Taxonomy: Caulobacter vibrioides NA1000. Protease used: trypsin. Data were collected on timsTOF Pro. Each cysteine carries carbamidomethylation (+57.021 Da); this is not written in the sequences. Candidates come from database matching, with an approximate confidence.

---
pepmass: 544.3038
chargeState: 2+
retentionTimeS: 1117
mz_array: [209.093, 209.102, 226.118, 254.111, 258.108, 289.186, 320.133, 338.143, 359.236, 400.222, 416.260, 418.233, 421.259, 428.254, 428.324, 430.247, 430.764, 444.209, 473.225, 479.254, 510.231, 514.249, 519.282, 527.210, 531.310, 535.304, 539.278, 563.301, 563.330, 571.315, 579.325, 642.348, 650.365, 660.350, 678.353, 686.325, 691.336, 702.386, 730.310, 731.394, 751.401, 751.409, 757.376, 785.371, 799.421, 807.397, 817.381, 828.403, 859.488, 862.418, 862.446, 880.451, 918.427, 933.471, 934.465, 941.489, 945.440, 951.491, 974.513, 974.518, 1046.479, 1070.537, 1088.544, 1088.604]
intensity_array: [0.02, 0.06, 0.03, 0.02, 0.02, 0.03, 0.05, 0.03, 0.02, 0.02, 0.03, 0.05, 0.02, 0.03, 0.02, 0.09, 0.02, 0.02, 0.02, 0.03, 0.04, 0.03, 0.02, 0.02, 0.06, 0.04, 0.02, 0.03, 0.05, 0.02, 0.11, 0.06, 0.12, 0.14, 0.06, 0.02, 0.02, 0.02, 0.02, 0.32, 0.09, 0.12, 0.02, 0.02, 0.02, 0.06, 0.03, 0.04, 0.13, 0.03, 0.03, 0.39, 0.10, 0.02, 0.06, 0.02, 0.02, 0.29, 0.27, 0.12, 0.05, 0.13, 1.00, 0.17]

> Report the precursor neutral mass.
It is 1086.593 Da, since (m/z − 1.00728) × 2 gives that value.

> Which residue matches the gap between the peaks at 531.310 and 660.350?
The residue matching the gap of 129.040 is glutamate (E), residue mass 129.043.

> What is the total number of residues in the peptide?
A total of 10 residues.

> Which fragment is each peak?
- 731.394: y(7)
- 660.350: y(6)
- 859.488: y(8)
- 974.518: y(9)
- 430.247: y(8)++
- 642.348: y(6)-H2O
- 531.310: y(5)
- 418.233: y(4)
- 535.304: prec-H2O++
- 289.186: y(3)
- 479.254: y(9)-NH3++
- 428.254: b(4)
- 539.278: b(5)-H2O
- 400.222: y(4)-H2O
- 799.421: b(7)
- 444.209: internal DKAE
- 941.489: b(9)

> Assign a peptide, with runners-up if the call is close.
IDKAELEAAK (0.99)

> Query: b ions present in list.
b4, b7 and b9.

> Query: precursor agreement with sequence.
Error in ppm: +0.9 (calculated m/z 544.3033).

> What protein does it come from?
ABC transporter ATP-binding protein (CCNA_03681, A0A0H3CDR3), residues 232 to 241.